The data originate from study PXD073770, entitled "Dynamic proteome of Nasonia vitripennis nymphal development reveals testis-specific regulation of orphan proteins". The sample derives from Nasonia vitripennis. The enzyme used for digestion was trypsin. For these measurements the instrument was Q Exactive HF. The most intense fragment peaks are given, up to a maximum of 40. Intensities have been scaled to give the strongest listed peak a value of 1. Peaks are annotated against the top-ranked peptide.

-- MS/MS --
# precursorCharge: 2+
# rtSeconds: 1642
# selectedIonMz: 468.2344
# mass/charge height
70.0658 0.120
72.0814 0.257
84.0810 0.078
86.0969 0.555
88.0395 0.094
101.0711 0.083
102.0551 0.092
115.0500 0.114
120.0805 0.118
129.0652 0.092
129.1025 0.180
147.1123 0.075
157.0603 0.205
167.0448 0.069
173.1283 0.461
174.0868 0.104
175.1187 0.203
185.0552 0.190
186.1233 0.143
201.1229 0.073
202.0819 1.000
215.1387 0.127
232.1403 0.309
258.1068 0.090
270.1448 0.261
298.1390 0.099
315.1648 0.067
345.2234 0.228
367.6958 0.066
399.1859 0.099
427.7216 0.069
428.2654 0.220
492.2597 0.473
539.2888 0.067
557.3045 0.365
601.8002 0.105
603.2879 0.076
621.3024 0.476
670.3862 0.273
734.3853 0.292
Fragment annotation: {"175.1187": "y1 +R", "232.1403": "y2 +G", "345.2234": "y3 +I", "492.2597": "y4 +M(+15.99)", "621.3024": "y5 +E", "734.3853": "y6 +L", "367.6958": "y6^2+", "202.0819": "b2 +SN", "315.1648": "b3 +L", "557.3045": "y5-CH4SO", "603.2879": "y5-H2O", "670.3862": "y6-CH4SO", "185.0552": "b2-NH3", "298.1390": "b3-NH3", "174.0868": "a2", "86.0969": "imm(L/I)", "102.0551": "imm(E)"}
Proposed peptides:
* SNLEM(+15.99)IGR [99%]
Error: +0.0 ppm
Explained intensity: 60%
Organism: Nasonia vitripennis
Precursor neutral mass: 934.454 Da